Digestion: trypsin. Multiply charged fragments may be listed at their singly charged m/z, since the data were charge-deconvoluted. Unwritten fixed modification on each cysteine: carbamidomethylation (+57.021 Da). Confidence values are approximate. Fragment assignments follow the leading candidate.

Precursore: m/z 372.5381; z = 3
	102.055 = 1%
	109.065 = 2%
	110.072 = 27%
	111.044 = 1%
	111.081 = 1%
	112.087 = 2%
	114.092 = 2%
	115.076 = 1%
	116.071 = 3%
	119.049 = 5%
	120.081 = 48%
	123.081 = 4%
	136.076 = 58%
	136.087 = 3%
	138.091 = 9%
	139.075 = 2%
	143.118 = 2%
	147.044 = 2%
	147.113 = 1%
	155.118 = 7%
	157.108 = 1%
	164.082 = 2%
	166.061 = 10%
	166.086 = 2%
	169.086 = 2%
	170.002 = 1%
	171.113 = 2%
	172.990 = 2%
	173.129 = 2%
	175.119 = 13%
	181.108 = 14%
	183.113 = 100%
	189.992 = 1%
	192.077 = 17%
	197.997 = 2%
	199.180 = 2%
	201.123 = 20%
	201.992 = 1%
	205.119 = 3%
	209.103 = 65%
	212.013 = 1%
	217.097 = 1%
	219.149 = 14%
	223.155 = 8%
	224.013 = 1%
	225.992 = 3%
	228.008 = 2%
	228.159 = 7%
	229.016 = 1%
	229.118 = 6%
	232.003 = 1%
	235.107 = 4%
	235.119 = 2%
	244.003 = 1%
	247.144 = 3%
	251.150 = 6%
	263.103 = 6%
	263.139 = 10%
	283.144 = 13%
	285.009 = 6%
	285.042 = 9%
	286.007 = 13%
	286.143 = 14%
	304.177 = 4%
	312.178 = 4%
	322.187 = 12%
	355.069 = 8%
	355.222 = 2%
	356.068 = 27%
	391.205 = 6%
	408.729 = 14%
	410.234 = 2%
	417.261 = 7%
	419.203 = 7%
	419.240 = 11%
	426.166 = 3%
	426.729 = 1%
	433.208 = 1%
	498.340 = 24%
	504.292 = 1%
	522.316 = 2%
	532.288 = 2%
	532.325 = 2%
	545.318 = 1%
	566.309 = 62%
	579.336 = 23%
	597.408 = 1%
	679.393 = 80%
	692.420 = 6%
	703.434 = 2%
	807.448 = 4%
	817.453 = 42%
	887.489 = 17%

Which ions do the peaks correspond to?
166.09 [y1], 263.14 [y2], 419.24 [y3], 566.31 [y4], 679.39 [y5], 408.73 [y6++], 887.49 [y7], 229.12 [b2], 419.20 [b4-H2O], 532.29 [b5-H2O], 102.06 [a1], 201.12 [a2], 322.19 [AHI internal], 417.26 [IFR internal], 110.07 [immonium H], 112.09 [immonium R-NH3], 120.08 [immonium F]

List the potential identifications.
EVAHIFRPF, 0.99

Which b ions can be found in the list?
b2.